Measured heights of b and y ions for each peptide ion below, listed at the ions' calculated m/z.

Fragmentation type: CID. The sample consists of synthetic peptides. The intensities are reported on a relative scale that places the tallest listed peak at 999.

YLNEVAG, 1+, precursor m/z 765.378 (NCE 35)
619.309 (999) b(5),
690.346 (659) b(6),
602.314 (280) y(6),
520.240 (170) b(4),
489.230 (70) y(5),
391.198 (50) b(3)

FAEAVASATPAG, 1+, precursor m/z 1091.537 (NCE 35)
848.415 (999) b(9),
747.367 (212) b(8),
1016.505 (212) b(11),
589.298 (118) b(6),
676.330 (47) b(7),
574.283 (35) y(7),
518.261 (24) b(5),
945.468 (24) b(10),
744.389 (12) y(9)

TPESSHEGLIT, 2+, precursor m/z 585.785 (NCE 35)
526.256 (999) b(10)²⁺,
938.421 (509) b(9),
469.714 (410) b(9)²⁺,
1051.505 (120) b(10),
535.262 (90) y(10)²⁺,
233.150 (50) y(2),
843.421 (40) y(8),
972.463 (40) y(9),
413.172 (30) b(8)²⁺,
825.337 (30) b(8),
199.108 (20) b(2),
328.150 (20) b(3),
415.182 (20) b(4),
486.735 (20) y(9)²⁺,
639.273 (20) b(6),
756.389 (20) y(7),
768.316 (20) b(7),
532.298 (10) y(5)

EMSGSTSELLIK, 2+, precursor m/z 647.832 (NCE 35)
1034.573 (999) y(10),
803.487 (921) y(7),
702.440 (700) y(6),
1035.466 (623) b(10),
947.541 (493) y(9),
615.408 (480) y(5),
260.197 (337) y(2),
373.281 (337) y(3),
474.274 (311) y(9)²⁺,
890.519 (298) y(8),
486.365 (260) y(4),
261.090 (195) b(2),
1148.550 (182) b(11),
348.122 (91) b(3),
922.382 (91) b(9),
583.310 (78) y(11)²⁺,
492.176 (52) b(5),
593.224 (39) b(6),
809.298 (39) b(8),
405.144 (26) b(4),
1165.613 (13) y(11)

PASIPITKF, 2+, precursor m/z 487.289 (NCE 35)
605.366 (999) y(5),
805.482 (450) y(7),
369.213 (240) b(4),
395.229 (140) y(3),
169.097 (130) b(2),
808.493 (130) b(8),
256.129 (120) b(3),
680.398 (120) b(7),
404.750 (110) b(8)²⁺,
166.086 (100) y(1),
294.181 (90) y(2),
876.519 (90) y(8),
718.450 (80) y(6),
579.350 (50) b(6),
303.186 (30) y(5)²⁺,
466.266 (30) b(5),
438.763 (20) y(8)²⁺,
508.313 (20) y(4)

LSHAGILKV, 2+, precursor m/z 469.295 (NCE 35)
369.237 (999) y(7)²⁺,
692.409 (566) b(7),
410.756 (397) b(8)²⁺,
579.325 (277) b(6),
412.753 (265) y(8)²⁺,
600.408 (193) y(6),
529.371 (156) y(5),
246.181 (120) y(2),
359.265 (108) y(3),
409.219 (108) b(4),
338.182 (96) b(3),
737.467 (84) y(7),
820.504 (48) b(8),
236.678 (36) y(4)²⁺,
201.123 (24) b(2),
824.499 (24) y(8)

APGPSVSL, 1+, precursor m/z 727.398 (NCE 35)
509.272 (999) b(6),
656.361 (579) y(7),
559.309 (539) y(6),
596.304 (490) b(7),
502.287 (330) y(5),
323.171 (270) b(4),
410.203 (270) b(5),
318.202 (40) y(3),
226.119 (20) b(3)

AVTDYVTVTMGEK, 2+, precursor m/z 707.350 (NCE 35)
765.381 (999) y(7),
864.450 (739) y(8),
649.319 (629) b(6),
565.265 (609) y(5),
622.297 (519) y(11)²⁺,
1243.588 (490) y(11),
550.251 (380) b(5),
664.333 (320) y(6),
849.435 (290) b(8),
464.217 (280) y(4),
1027.513 (210) y(9),
333.177 (200) y(3),
1142.540 (170) y(10),
750.367 (140) b(7),
950.483 (140) b(9),
1267.588 (130) b(12),
387.187 (70) b(4),
671.832 (60) y(12)²⁺,
1081.523 (50) b(10),
272.160 (40) b(3),
432.728 (30) y(8)²⁺,
1138.545 (30) b(11),
276.155 (20) y(2),
514.260 (20) y(9)²⁺,
571.774 (20) y(10)²⁺,
383.194 (10) y(7)²⁺

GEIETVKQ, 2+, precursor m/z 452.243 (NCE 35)
629.314 (999) b(6),
359.211 (619) y(6)²⁺,
604.330 (609) y(5),
717.414 (460) y(6),
429.198 (450) b(4),
275.171 (430) y(2),
475.287 (400) y(4),
757.409 (390) b(7),
147.076 (380) y(1),
374.240 (310) y(3),
187.071 (260) b(2),
300.155 (230) b(3),
530.246 (110) b(5),
379.208 (40) b(7)²⁺,
423.732 (20) y(7)²⁺

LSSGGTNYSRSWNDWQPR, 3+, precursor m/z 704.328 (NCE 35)
955.930 (999) y(16)²⁺,
912.414 (290) y(15)²⁺,
999.446 (280) y(17)²⁺,
666.316 (210) y(10)²⁺,
883.903 (170) y(14)²⁺,
804.869 (150) y(12)²⁺,
855.393 (150) y(13)²⁺,
586.310 (130) y(4),
747.847 (120) y(11)²⁺,
815.379 (120) y(6),
763.337 (70) b(14)²⁺,
648.802 (60) b(12)²⁺,
856.377 (50) b(15)²⁺,
920.406 (50) b(16)²⁺,
272.172 (40) y(2),
617.289 (40) b(7),
400.230 (30) y(3),
622.800 (20) y(9)²⁺,
408.193 (10) y(6)²⁺,
555.762 (10) b(11)²⁺,
780.352 (10) b(8),
1001.459 (10) y(7),
1088.491 (10) y(8)